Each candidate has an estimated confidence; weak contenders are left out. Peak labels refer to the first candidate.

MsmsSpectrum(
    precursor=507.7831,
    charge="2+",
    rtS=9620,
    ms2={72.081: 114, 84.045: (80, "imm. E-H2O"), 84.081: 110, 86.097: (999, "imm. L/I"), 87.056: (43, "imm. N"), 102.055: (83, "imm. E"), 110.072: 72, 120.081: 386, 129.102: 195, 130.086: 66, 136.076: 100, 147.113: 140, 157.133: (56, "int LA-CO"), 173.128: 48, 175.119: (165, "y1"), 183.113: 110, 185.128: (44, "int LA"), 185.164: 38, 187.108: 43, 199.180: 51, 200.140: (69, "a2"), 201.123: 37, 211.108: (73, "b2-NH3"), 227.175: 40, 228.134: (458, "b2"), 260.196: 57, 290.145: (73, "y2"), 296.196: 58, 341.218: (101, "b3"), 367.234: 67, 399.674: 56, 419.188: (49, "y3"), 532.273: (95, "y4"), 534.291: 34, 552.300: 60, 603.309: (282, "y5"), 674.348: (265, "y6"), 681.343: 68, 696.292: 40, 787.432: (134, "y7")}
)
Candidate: LNLAAIEDR [confident, 99%]
Modified residues: none | Elemental formula: C43H75N13O15 | Precursor error: +1.1 ppm | Bond coverage: 7 of 8 | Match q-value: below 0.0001 | Protein match: Uncharacterized protein (TRIADDRAFT_19675, B3RIA8) | Measured neutral mass: 1013.552 Da

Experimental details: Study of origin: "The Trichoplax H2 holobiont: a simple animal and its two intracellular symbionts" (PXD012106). Derived from Trichoplax sp. H2. Experimental condition: material: whole animals. The proteins were cleaved with trypsin. Fragment spectra were generated by HCD and measured on Q Exactive.